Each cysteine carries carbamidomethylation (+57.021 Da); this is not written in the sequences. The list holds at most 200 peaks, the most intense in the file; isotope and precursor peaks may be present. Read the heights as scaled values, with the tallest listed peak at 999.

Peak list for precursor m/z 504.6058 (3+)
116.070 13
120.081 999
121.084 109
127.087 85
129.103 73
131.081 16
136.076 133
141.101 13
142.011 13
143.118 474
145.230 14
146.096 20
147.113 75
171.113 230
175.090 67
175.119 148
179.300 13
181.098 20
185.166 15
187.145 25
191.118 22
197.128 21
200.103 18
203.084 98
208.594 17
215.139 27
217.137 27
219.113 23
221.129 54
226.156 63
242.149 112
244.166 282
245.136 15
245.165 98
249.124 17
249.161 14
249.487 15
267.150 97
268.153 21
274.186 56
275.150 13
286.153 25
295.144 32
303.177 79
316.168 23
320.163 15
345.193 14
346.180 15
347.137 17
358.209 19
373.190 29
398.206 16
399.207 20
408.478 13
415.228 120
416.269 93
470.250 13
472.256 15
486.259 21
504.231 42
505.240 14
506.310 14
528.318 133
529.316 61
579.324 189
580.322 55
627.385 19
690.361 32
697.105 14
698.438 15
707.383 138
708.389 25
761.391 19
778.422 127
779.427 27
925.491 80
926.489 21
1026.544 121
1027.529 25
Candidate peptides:
#1 AVAMITFAQYLQR 99%
Elemental formula: C69H110N18O18S
Theoretical neutral mass: 1510.7966 Da
Cleavages seen: 10 of 12
Observed mass: 1510.796 Da
Interpreted peaks:
120.081: F immonium
121.084: F immonium M+1
136.076: Y immonium
143.118: a2
171.113: b2
175.090: int. AM-28
175.119: y1
187.145: int. IT-28
191.118: int. FA-28
197.128: int. IT-18
200.103: int. AQ
203.084: int. AM
215.139: int. IT
219.113: int. FA
221.129: int. TF-28
242.149: b3
249.124: int. TF
286.153: y2-17
303.177: y2
316.168: int. AMI
320.163: int. TFA
345.193: a4
346.180: int. MIT
373.190: b4
579.324: y4
580.322: y4 M+1
690.361: y5-17
707.383: y5
708.389: y5 M+1
761.391: y6-17
778.422: y6
779.427: y6 M+1
925.491: y7
926.489: y7 M+1
1026.544: y8

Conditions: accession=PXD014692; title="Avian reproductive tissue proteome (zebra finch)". The sample was sourced from Taeniopygia guttata. The sample: run type: fraction series; extract: RIPA buffer protein extract, SDS-PAGE in-gel tryptic digest. Enzyme: trypsin. Data were collected with HCD fragmentation on Q Exactive.